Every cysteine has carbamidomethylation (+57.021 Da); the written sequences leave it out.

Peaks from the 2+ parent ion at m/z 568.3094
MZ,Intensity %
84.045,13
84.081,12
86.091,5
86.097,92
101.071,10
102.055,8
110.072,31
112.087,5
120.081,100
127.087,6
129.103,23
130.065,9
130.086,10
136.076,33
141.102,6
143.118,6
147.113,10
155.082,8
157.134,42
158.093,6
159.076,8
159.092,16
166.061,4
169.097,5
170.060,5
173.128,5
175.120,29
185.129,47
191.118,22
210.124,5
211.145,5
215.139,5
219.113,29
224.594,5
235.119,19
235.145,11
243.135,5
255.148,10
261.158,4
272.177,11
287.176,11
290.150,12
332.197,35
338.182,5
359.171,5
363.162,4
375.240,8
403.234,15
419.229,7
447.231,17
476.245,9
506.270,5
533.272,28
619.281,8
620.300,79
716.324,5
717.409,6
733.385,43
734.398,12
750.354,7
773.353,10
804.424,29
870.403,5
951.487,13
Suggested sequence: LAFAISGGSGQK (0.99)
Modified residues: none; Formula: C50H82N14O16; Calculated monoisotopic mass: 1134.6033 Da; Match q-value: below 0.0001; Observed mass: 1134.604 Da; Order not fixed by the main ion series: L1-A2, G10-Q11
Assigned peaks: 84.045 [imm(Q-NH3)], 84.081 [imm(K-NH3)], 86.097 [imm(L/I)], 101.071 [imm(Q)], 120.081 [imm(F)], 129.103 [y1-H2O], 130.086 [y1-NH3], 147.113 [y1], 157.134 [a2], 185.129 [b2], 191.118 [internal-AF-CO], 219.113 [internal-AF], 290.150 [internal-AFA], 332.197 [b3], 375.240 [a4], 403.234 [b4], 419.229 [y4], 476.245 [y5], 533.272 [y6], 620.300 [y7], 733.385 [y8], 804.424 [b9], 951.487 [y10]
Probable second peptide in the scan: WLPHVQAPGPGDGAGSR, 3+, precursor 567.96. Ions: 175.120 [y1], 447.231 [y5], 619.281 [y7], 773.353 [y9], 870.403 [y10]

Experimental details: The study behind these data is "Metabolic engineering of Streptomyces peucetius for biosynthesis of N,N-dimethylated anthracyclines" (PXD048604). Sample organism: Streptomyces peucetius subsp. caesius. Biomass lysed in SDS buffer, chloroform-methanol precipitation, RapiGest, DTT/iodoacetamide, trypsin digestion, StageTip C18 desalting; nanoLC (HSS T3 C18) on Q Exactive HF, positive DDA, MaxQuant LFQ. Digested with trypsin. The fragmentation method was HCD, and the measurements were made on Q Exactive HF.